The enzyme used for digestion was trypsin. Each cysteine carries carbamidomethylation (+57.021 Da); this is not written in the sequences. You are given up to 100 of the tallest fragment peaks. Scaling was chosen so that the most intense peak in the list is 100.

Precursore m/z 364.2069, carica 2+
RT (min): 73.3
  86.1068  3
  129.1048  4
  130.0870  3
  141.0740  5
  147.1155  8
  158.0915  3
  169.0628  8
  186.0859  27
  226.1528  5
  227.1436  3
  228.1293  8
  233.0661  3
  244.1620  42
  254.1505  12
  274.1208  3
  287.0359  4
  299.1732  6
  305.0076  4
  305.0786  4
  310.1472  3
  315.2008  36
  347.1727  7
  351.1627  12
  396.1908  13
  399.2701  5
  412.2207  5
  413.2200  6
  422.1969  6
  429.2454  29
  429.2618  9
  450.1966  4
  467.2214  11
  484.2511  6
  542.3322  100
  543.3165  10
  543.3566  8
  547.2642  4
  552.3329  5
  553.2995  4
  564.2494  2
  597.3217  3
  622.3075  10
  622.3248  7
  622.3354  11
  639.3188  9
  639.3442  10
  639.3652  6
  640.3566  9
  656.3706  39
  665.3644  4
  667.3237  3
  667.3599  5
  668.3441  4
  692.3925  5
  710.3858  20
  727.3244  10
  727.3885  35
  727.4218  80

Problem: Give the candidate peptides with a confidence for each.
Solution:
  ANLNAPK, probability 99%

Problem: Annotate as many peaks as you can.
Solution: y1 = 147.1155, y2 = 244.1620, y3 = 315.2008, y4 = 429.2454, y5 = 542.3322, y6 = 656.3706, b2 = 186.0859, b3 = 299.1732, b4 = 413.2200, b5 = 484.2511, y1-NH3 = 130.0870, y2-H2O = 226.1528, y4-NH3 = 412.2207, y6-NH3 = 639.3442, b2-NH3 = 169.0628, b4-NH3 = 396.1908, b5-NH3 = 467.2214, a2 = 158.0915

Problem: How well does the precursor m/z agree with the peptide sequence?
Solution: m/z calculated: 364.2085. Resulting error: -4.4 ppm.

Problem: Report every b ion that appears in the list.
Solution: b2, b3, b4 and b5.